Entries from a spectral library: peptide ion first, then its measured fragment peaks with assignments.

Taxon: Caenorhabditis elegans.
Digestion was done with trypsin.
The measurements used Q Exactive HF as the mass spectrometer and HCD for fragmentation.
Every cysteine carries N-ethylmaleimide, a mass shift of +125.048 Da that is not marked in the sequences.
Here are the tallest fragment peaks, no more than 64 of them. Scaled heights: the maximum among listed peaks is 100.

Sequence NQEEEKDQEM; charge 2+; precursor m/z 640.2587
mz:101.071 ab:11 = imm Q / mz:102.055 ab:29 = imm E / mz:104.053 ab:24 = imm M / mz:115.051 ab:14 / mz:129.066 ab:6 / mz:129.102 ab:27 / mz:132.077 ab:100 / mz:133.032 ab:14
mz:133.061 ab:9 / mz:150.058 ab:75 = y1 / mz:181.061 ab:6 / mz:184.072 ab:12 / mz:198.087 ab:8 / mz:209.056 ab:22 / mz:213.087 ab:10 / mz:215.114 ab:8 = a2
mz:226.082 ab:71 = b2-NH3 / mz:229.118 ab:9 / mz:240.134 ab:10 = internal EK-H2O / mz:241.082 ab:13 = internal EE-H2O / mz:243.109 ab:87 = b2 / mz:244.093 ab:15 = internal DQ / mz:258.108 ab:8 = internal QE / mz:258.145 ab:6 = internal EK
mz:259.092 ab:7 = internal EE / mz:261.090 ab:45 = y2-H2O / mz:279.101 ab:11 = y2 / mz:296.088 ab:16 / mz:310.103 ab:6 / mz:337.114 ab:6 / mz:338.098 ab:15 / mz:355.125 ab:12 = b3-NH3
mz:372.151 ab:24 = b3 / mz:373.135 ab:8 = internal DQE / mz:388.135 ab:6 = internal EEE / mz:484.206 ab:9 / mz:496.241 ab:20 / mz:501.231 ab:12 = internal EKDQ / mz:541.326 ab:7 / mz:543.311 ab:8
mz:543.645 ab:7 / mz:548.215 ab:6 / mz:574.232 ab:12 = y9-H2O 2+ / mz:613.249 ab:12 / mz:614.227 ab:8 / mz:622.740 ab:8 / mz:623.237 ab:10 / mz:630.278 ab:9
mz:631.256 ab:10 = parent-H2O 2+ / mz:650.282 ab:23 = y5 / mz:741.305 ab:9 = b6-NH3 / mz:759.316 ab:23 / mz:779.325 ab:23 = y6 / mz:870.349 ab:9 / mz:873.359 ab:10 = b7 / mz:888.358 ab:15
mz:890.360 ab:13 = y7-H2O / mz:891.346 ab:6 = y7-NH3 / mz:908.368 ab:32 = y7 / mz:1001.418 ab:12 = b8 / mz:1019.399 ab:18 = y8-H2O / mz:1037.410 ab:46 = y8 / mz:1130.459 ab:8 = b9 / mz:1175.456 ab:6
Confidence in the match: confident

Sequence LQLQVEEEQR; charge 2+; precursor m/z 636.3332
mz:87.709 ab:2 / mz:101.071 ab:6 = imm Q / mz:102.055 ab:2 = imm E / mz:104.107 ab:2 / mz:110.072 ab:2 / mz:114.503 ab:3 / mz:120.081 ab:4 / mz:129.102 ab:5
mz:131.118 ab:39 / mz:136.076 ab:4 / mz:141.102 ab:1 / mz:143.118 ab:2 / mz:147.076 ab:1 / mz:147.113 ab:2 / mz:148.039 ab:1 / mz:155.081 ab:1
mz:171.113 ab:2 / mz:173.128 ab:1 / mz:175.119 ab:8 = y1 / mz:183.113 ab:1 / mz:184.073 ab:2 / mz:186.124 ab:6 / mz:187.108 ab:1 / mz:197.128 ab:5
mz:201.123 ab:2 / mz:208.097 ab:5 / mz:214.119 ab:9 / mz:214.155 ab:10 = a2 / mz:225.123 ab:23 = b2-NH3 / mz:228.134 ab:2 = internal QV / mz:242.150 ab:100 = b2 / mz:249.108 ab:1
mz:279.134 ab:2 / mz:286.151 ab:2 = y2-NH3 / mz:303.177 ab:10 = y2 / mz:313.187 ab:3 / mz:341.218 ab:4 = internal LQV / mz:353.182 ab:6 / mz:355.234 ab:11 = b3 / mz:370.209 ab:3 = internal QLQ
mz:372.260 ab:3 / mz:432.220 ab:6 = y3 / mz:450.215 ab:3 = y7-H2O 2+ / mz:452.249 ab:2 / mz:466.266 ab:2 = b4-NH3 / mz:479.751 ab:3 / mz:483.292 ab:3 = b4 / mz:489.256 ab:1
mz:517.248 ab:1 / mz:561.263 ab:12 = y4 / mz:570.786 ab:8 = y9-H2O 2+ / mz:618.814 ab:3 / mz:672.294 ab:3 = y5-H2O / mz:690.305 ab:29 = y5 / mz:789.374 ab:41 = y6 / mz:899.422 ab:6 = y7-H2O
mz:900.408 ab:9 = y7-NH3 / mz:917.433 ab:33 = y7 / mz:958.495 ab:10 / mz:995.481 ab:3 / mz:1013.494 ab:2 = y8-NH3 / mz:1030.517 ab:75 = y8 / mz:1141.551 ab:6 = y9-NH3 / mz:1158.577 ab:2 = y9
Confidence in the match: confident

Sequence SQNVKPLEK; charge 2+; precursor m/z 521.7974
mz:74.061 ab:6 / mz:84.045 ab:11 = imm E-H2O / mz:84.081 ab:58 = imm K-NH3 / mz:86.097 ab:16 = imm L/I / mz:87.056 ab:10 = imm N / mz:101.071 ab:9 = imm Q / mz:102.055 ab:12 = imm E / mz:105.066 ab:67
mz:106.050 ab:7 / mz:110.072 ab:20 / mz:115.087 ab:6 / mz:129.102 ab:58 = y1-H2O / mz:130.086 ab:24 = y1-NH3 / mz:136.076 ab:10 / mz:141.102 ab:5 / mz:143.118 ab:23
mz:147.113 ab:44 = y1 / mz:155.082 ab:12 / mz:167.055 ab:8 / mz:171.113 ab:9 / mz:172.108 ab:11 / mz:175.119 ab:7 / mz:181.061 ab:20 / mz:182.081 ab:6
mz:184.073 ab:6 / mz:186.124 ab:16 = internal NV-CO / mz:188.103 ab:9 = a2 / mz:189.087 ab:5 / mz:199.071 ab:18 = b2-NH3 / mz:212.103 ab:7 / mz:214.119 ab:11 = internal NV / mz:216.098 ab:100 = b2
mz:226.119 ab:17 / mz:240.134 ab:7 / mz:244.166 ab:11 / mz:245.113 ab:6 / mz:258.145 ab:14 = y2-H2O / mz:269.124 ab:18 / mz:276.155 ab:13 = y2 / mz:279.134 ab:71
mz:295.140 ab:8 / mz:299.062 ab:12 / mz:301.058 ab:10 / mz:312.167 ab:25 / mz:313.114 ab:7 = b3-NH3 / mz:330.141 ab:31 = b3 / mz:340.162 ab:48 / mz:340.187 ab:11 = internal PLE
mz:401.214 ab:10 = a4 / mz:407.192 ab:37 / mz:414.253 ab:10 = y7 2+ / mz:429.209 ab:16 = b4 / mz:468.281 ab:12 = y4-H2O / mz:469.278 ab:11 = y8-H2O 2+ / mz:469.770 ab:16 = y8-NH3 2+ / mz:486.293 ab:73 = y4
mz:495.276 ab:13 / mz:503.225 ab:8 / mz:596.376 ab:6 = y5-H2O / mz:614.387 ab:33 = y5 / mz:713.455 ab:19 = y6 / mz:810.474 ab:9 = y7-NH3 / mz:827.499 ab:60 = y7 / mz:896.483 ab:6 = b8
Confidence in the match: confident

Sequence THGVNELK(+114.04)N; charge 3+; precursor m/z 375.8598
mz:84.045 ab:11 = imm E-H2O / mz:84.081 ab:100 / mz:86.097 ab:62 = imm L/I / mz:87.056 ab:24 = imm N / mz:88.040 ab:6 / mz:102.055 ab:18 = imm E / mz:110.072 ab:9 = imm H / mz:115.051 ab:11 = y1-H2O
mz:116.034 ab:3 = y1-NH3 / mz:116.071 ab:2 / mz:120.081 ab:12 / mz:129.102 ab:19 / mz:130.050 ab:4 / mz:130.065 ab:5 / mz:132.102 ab:2 / mz:133.061 ab:38 = y1
mz:134.045 ab:6 / mz:136.076 ab:10 / mz:141.102 ab:11 / mz:147.113 ab:4 / mz:166.086 ab:4 / mz:175.119 ab:4 / mz:184.108 ab:5 / mz:187.108 ab:2
mz:195.088 ab:5 / mz:197.128 ab:3 / mz:204.134 ab:2 / mz:222.087 ab:2 / mz:226.082 ab:3 / mz:226.119 ab:3 / mz:232.141 ab:4 / mz:239.114 ab:18 = b2
mz:243.145 ab:5 / mz:244.129 ab:5 / mz:261.156 ab:13 / mz:271.140 ab:10 = internal GVN / mz:283.141 ab:2 / mz:288.132 ab:3 / mz:296.136 ab:8 = b3 / mz:297.138 ab:8
mz:300.167 ab:3 / mz:301.151 ab:4 / mz:302.130 ab:3 / mz:311.135 ab:2 = b6-NH3 2+ / mz:318.177 ab:7 / mz:319.649 ab:2 = b6 2+ / mz:340.162 ab:2 / mz:344.675 ab:4
mz:345.224 ab:5 / mz:348.195 ab:2 / mz:356.229 ab:2 / mz:357.186 ab:2 = y5-H2O 2+ / mz:358.172 ab:4 = y2-NH3 / mz:359.065 ab:2 / mz:367.209 ab:4 = a4 / mz:395.204 ab:10 = b4
mz:492.219 ab:2 = b5-NH3 / mz:509.247 ab:12 = b5 / mz:610.295 ab:3 = a6 / mz:620.280 ab:3 = b6-H2O / mz:621.262 ab:4 = b6-NH3 / mz:638.290 ab:23 = b6 / mz:751.374 ab:4 = b7 / mz:768.401 ab:2
Confidence in the match: confident

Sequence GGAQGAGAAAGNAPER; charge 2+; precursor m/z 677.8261
mz:101.071 ab:11 = imm Q / mz:101.494 ab:5 / mz:115.050 ab:3 = b2 / mz:115.723 ab:4 / mz:129.065 ab:4 = internal GA / mz:129.101 ab:4 / mz:141.066 ab:11 / mz:175.119 ab:10 = y1
mz:186.087 ab:27 = b3 / mz:200.103 ab:15 = internal AQ / mz:203.114 ab:22 / mz:215.114 ab:2 / mz:235.093 ab:5 / mz:243.109 ab:7 = internal AGN / mz:257.124 ab:13 = internal GAQ / mz:269.124 ab:5
mz:283.104 ab:8 / mz:286.152 ab:6 = y2-H2O / mz:296.136 ab:3 = b4-H2O / mz:297.119 ab:9 = b4-NH3 / mz:314.146 ab:22 = b4 / mz:326.146 ab:10 / mz:328.162 ab:3 = internal AQGA / mz:331.173 ab:4
mz:340.162 ab:8 = internal GNAP / mz:353.157 ab:3 = b5-H2O / mz:354.141 ab:38 = b5-NH3 / mz:368.156 ab:10 / mz:371.168 ab:8 = b5 / mz:384.188 ab:5 = y3-NH3 / mz:385.183 ab:3 / mz:397.183 ab:9
mz:401.214 ab:23 = y3 / mz:411.163 ab:6 / mz:414.209 ab:4 = a6 / mz:424.195 ab:7 = b6-H2O / mz:425.177 ab:8 = b6-NH3 / mz:439.193 ab:5 / mz:442.205 ab:9 = b6 / mz:468.221 ab:3
mz:472.252 ab:10 = y4 / mz:481.215 ab:4 = b7-H2O / mz:482.199 ab:7 = b7-NH3 / mz:499.226 ab:4 = b7 / mz:535.226 ab:3 / mz:548.305 ab:3 / mz:552.253 ab:8 = b8-H2O / mz:553.233 ab:4 = b8-NH3
mz:570.264 ab:5 = b8 / mz:576.281 ab:13 = y13-H2O 2+ / mz:585.286 ab:3 = y13 2+ / mz:586.294 ab:4 = y5 / mz:623.290 ab:4 = b9-H2O / mz:641.301 ab:5 = b9 / mz:643.316 ab:35 = y6 / mz:668.822 ab:8 = parent-H2O 2+
mz:712.339 ab:3 = b10 / mz:714.353 ab:42 = y7 / mz:785.390 ab:56 = y8 / mz:856.427 ab:24 = y9 / mz:913.449 ab:100 = y10 / mz:984.486 ab:33 = y11 / mz:1041.508 ab:78 = y12 / mz:1152.543 ab:4 = y13-NH3
Confidence in the match: confident

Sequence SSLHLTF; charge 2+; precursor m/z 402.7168
mz:60.045 ab:62 = a1 / mz:68.234 ab:6 / mz:68.236 ab:13 / mz:70.066 ab:12 / mz:72.081 ab:25 / mz:74.061 ab:20 = imm T / mz:81.070 ab:10 / mz:84.045 ab:6
mz:84.081 ab:16 / mz:86.097 ab:79 = imm L/I / mz:97.198 ab:5 / mz:102.055 ab:17 / mz:110.072 ab:35 = imm H / mz:116.071 ab:7 / mz:120.045 ab:12 / mz:120.081 ab:100 = imm F
mz:121.065 ab:9 / mz:123.117 ab:42 / mz:129.066 ab:16 / mz:129.102 ab:20 / mz:132.102 ab:6 / mz:143.094 ab:6 / mz:147.076 ab:44 = a2 / mz:147.113 ab:7
mz:157.097 ab:5 / mz:159.065 ab:8 / mz:165.107 ab:18 / mz:166.086 ab:89 = y1 / mz:175.071 ab:25 = b2 / mz:175.119 ab:5 / mz:184.133 ab:8 / mz:202.107 ab:36
mz:211.144 ab:5 / mz:216.123 ab:44 / mz:223.155 ab:8 = internal LH-CO / mz:246.134 ab:8 / mz:250.154 ab:32 / mz:251.150 ab:38 = internal LH / mz:261.123 ab:13 / mz:267.134 ab:11 = y2
mz:272.167 ab:7 / mz:284.185 ab:6 / mz:297.174 ab:5 / mz:306.696 ab:12 / mz:338.182 ab:16 = internal SLH / mz:348.971 ab:5 / mz:349.221 ab:5 / mz:364.234 ab:15 = internal LHL
mz:397.220 ab:10 = a4 / mz:406.749 ab:11 / mz:413.757 ab:6 / mz:416.228 ab:6 / mz:425.214 ab:23 = b4 / mz:451.267 ab:8 = internal SLHL / mz:465.282 ab:6 = internal LHLT / mz:510.304 ab:6 = a5
mz:513.810 ab:5 / mz:517.277 ab:6 = y4 / mz:529.311 ab:6 / mz:538.299 ab:14 = b5 / mz:552.314 ab:5 / mz:621.336 ab:6 = b6-H2O / mz:630.362 ab:5 = y5 / mz:639.345 ab:9 = b6
Confidence in the match: probable